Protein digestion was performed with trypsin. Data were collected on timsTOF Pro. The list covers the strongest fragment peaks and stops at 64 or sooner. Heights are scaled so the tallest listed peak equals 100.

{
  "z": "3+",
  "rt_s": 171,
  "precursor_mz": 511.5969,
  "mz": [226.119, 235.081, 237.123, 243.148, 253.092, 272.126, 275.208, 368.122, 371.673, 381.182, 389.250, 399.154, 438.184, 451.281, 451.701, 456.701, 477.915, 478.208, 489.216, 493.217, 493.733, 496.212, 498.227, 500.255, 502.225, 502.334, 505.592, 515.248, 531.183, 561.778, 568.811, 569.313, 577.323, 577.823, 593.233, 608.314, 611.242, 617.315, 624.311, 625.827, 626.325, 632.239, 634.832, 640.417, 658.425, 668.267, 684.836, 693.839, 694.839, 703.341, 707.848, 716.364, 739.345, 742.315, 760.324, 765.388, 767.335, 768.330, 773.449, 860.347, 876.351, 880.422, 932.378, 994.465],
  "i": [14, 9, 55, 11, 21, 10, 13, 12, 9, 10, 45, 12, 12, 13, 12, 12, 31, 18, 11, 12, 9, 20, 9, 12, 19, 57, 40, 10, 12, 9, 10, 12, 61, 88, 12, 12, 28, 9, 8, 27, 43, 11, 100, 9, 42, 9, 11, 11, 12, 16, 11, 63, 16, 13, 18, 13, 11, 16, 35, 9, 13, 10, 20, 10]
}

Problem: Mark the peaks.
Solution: 275.208 -> y2+ | 389.250 -> y3+ | 502.334 -> y4+ | 658.425 -> y6+ | 773.449 -> y7+ | 451.281 -> y8++ | 577.323 -> y10++ | 634.832 -> y11++ | 716.364 -> y12++ | 477.915 -> y12+++ | 632.239 -> b5+ | 760.324 -> b6+ | 438.184 -> b7++ | 932.378 -> b8+ | 693.839 -> b12++ | 568.811 -> y10-NH3++ | 625.827 -> y11-H2O++ | 626.325 -> y11-NH3++ | 707.848 -> y12-NH3++ | 742.315 -> b6-H2O+ | 684.836 -> b12-H2O++ | 237.123 -> a2+ | 505.592 -> p-H2O+++ | 253.092 -> int. DH | 272.126 -> int. DGV | 368.122 -> int. DHD | 496.212 -> int. DHDK | 531.183 -> int. YDHD | 569.313 -> y10-NH3++ M+1

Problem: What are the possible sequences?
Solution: TYDHDKDGVINKK - secure